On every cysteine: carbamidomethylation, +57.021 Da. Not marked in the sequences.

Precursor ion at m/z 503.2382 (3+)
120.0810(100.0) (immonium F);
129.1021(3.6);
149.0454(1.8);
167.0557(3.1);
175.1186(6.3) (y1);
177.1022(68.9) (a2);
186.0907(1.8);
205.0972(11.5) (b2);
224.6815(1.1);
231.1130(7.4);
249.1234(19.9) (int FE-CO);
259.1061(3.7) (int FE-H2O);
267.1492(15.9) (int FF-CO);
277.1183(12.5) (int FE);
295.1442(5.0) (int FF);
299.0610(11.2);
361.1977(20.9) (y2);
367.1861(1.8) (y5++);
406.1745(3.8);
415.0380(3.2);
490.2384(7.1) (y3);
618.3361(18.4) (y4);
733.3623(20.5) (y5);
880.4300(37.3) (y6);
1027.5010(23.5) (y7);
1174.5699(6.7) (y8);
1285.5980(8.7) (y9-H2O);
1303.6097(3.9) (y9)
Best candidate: GFEFFFDKEWR, 99%
Chemical formula: C75H94N16O18
Precursor mass error: -0.3 ppm
Intensity explained: 91%
Bonds covered: 9 of 10
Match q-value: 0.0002
Neutral mass: 1506.693 Da
Residues whose order the peaks leave open: G1-F2

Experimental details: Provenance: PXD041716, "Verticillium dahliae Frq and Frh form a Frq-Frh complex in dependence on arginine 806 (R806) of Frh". The sample was taken from Verticillium dahliae JR2. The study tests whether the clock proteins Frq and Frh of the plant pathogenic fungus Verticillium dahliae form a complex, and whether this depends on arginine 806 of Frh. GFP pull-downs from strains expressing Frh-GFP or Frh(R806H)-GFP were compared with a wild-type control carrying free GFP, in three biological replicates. Recorded for this sample: strain: JR2; material: mycelium; medium: simulated xylem medium; time: 2 days; extract: GFP pull-down eluate. Peptides were generated by digestion with trypsin. What were the spectra measured on? Q Exactive HF. Peaks come from MaxQuant's processed lists, in which most multiply charged fragments are given as 1+.